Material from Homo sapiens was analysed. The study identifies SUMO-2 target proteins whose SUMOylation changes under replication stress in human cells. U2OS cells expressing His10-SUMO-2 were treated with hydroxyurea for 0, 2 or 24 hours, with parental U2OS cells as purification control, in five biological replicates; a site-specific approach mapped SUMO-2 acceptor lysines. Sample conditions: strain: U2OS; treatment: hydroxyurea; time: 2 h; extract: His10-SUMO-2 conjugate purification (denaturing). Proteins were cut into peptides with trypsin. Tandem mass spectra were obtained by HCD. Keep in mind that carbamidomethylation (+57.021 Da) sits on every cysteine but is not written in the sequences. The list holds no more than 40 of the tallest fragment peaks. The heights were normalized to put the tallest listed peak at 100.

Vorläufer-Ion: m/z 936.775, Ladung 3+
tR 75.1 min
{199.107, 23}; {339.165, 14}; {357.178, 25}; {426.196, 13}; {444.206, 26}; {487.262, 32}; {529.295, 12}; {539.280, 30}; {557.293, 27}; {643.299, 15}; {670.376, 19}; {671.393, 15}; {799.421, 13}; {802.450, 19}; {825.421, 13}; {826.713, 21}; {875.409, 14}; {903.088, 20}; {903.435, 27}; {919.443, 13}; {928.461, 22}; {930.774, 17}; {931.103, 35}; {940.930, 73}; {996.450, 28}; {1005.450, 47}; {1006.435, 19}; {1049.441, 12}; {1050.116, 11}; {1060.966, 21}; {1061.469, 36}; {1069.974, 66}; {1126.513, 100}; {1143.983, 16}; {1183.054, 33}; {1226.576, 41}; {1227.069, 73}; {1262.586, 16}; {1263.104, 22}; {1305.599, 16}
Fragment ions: 199.107 [b2], 339.165 [b4-H2O], 357.178 [b4], 426.196 [b5-H2O], 444.206 [b5], 487.262 [y5], 529.295 [a6], 539.280 [b6-H2O], 557.293 [b6], 670.376 [b7], 799.421 [b8], 875.409 [y8], 903.088 [y25+++], 928.461 [b9], 930.774 [parent-H2O+++], 931.103 [parent-NH3+++], 940.930 [y17++], 996.450 [y18-H2O++], 1005.450 [y18++], 1060.966 [y19-H2O++], 1061.469 [y10], 1069.974 [y19++], 1126.513 [y20++], 1183.054 [y21++], 1226.576 [y22++], 1227.069 [y22++ M+1], 1305.599 [y24++]
Best match: TPSASILEEPLTEQNHADCLDSAGPR
Confidence: 90%
Modifications: only the fixed ones | Chemical formula: C116H186N34O45S | Calculated mass: 2807.3032 Da | Explained intensity: 80% | Cleavages seen: 11 of 25 | Source protein: Histone-lysine N-methyltransferase, H3 lysine-36 specific (NSD1, Q96L73) | Stretches of unproven order: S3-A4, P10-H16, A17-D18, C19-D21, S22-R26